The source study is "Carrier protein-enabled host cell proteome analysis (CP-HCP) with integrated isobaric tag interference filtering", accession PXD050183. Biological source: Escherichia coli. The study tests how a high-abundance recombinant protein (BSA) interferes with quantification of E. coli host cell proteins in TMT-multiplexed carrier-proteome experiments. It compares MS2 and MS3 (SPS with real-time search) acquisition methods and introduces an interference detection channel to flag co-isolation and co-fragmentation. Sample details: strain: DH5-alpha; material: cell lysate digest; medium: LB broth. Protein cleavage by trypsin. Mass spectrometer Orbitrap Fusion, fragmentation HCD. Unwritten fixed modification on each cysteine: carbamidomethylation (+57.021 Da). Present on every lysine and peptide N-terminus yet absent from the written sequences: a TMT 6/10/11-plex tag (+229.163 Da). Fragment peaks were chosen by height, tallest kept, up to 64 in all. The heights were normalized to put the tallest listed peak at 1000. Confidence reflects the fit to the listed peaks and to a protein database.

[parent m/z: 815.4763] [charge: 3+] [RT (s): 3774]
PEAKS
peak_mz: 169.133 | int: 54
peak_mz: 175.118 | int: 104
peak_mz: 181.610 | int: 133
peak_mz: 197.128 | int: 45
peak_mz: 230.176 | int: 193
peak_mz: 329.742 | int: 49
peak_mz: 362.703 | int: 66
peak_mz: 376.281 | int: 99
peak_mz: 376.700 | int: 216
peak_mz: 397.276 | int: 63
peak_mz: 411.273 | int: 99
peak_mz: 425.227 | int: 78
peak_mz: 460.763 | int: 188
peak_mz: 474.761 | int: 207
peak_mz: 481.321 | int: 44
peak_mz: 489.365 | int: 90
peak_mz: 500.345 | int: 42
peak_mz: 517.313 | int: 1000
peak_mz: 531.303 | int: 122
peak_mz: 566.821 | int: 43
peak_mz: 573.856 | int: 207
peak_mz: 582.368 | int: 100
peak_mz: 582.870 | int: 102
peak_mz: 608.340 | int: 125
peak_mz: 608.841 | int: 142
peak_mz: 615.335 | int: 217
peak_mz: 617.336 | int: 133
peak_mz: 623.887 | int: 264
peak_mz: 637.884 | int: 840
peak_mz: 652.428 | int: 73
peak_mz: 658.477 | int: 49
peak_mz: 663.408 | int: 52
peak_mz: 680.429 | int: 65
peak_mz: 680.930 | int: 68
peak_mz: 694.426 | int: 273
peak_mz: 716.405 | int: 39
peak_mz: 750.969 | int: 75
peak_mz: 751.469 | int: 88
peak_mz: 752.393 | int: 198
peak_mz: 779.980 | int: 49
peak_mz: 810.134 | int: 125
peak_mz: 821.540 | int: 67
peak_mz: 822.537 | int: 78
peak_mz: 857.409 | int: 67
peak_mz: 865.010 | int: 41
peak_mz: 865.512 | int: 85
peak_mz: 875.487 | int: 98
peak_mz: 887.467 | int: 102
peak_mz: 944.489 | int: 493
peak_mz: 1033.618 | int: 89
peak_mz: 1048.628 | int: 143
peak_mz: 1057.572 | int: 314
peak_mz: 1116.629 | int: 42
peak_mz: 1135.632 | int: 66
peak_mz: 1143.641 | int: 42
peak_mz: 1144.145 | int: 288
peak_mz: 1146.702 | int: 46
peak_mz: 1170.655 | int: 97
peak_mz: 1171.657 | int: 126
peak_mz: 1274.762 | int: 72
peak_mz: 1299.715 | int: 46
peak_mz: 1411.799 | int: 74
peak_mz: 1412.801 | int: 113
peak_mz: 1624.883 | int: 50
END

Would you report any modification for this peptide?
No modifications to list.

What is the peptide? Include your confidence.
1) AKYPDLQIIGGNVATAAGAR 99%

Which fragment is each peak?
175.118  y1
617.336  y7
716.405  y8
887.467  y10
944.489  y11
1057.572  y12
1170.655  y13
1411.799  y15
658.477  b2
329.742  b2++
821.540  b3
411.273  b3++
1033.618  b5
517.313  b5++
1146.702  b6
573.856  b6++
1274.762  b7
637.884  b7++
694.426  b8++
750.969  b9++
865.010  b12++
1135.632  b19++
751.469  b9++ M+1
1171.657  y13 M+1
1412.801  y15 M+1